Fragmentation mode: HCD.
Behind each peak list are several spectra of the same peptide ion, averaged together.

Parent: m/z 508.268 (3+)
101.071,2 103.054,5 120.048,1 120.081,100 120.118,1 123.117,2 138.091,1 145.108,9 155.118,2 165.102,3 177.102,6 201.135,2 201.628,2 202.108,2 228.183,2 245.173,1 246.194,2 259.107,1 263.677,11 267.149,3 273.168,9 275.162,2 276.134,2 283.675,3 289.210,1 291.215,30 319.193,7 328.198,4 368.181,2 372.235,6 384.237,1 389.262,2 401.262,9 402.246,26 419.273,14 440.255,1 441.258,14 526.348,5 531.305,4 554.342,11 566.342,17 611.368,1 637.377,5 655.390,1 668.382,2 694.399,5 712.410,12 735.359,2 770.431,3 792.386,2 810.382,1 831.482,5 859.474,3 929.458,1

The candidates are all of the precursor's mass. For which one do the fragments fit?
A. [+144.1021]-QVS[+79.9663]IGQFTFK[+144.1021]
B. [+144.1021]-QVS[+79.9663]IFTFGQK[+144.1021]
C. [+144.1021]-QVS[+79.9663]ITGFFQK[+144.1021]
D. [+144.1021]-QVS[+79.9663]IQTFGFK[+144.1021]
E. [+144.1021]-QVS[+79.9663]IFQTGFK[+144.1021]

C = [+144.1021]-QVS[+79.9663]ITGFFQK[+144.1021]. The b and y ion matches total 3 for A, 4 for B, 8 for C, 3 for D and 3 for E.

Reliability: almost certain
Peak assignments: 101.071 = immonium Q, 120.081 = immonium F, 145.108 = cleaved tag, 201.628 = y2-NH3^2, 245.173 = a1, 273.168 = b1, 275.162 = y3-NH3^2, 276.134 = int(FQ), 283.675 = y3^2, 291.215 = y1, 372.235 = b2, 401.262 = y2-H2O, 402.246 = y2-NH3, 419.273 = y2, 441.258 = b3-H3PO4, 554.342 = b4-H3PO4, 566.342 = y3, 655.390 = b5-H3PO4, 712.410 = b6-H3PO4, 735.359 = b5-H2O, 770.431 = y5, 810.382 = b6, 859.474 = b7-H3PO4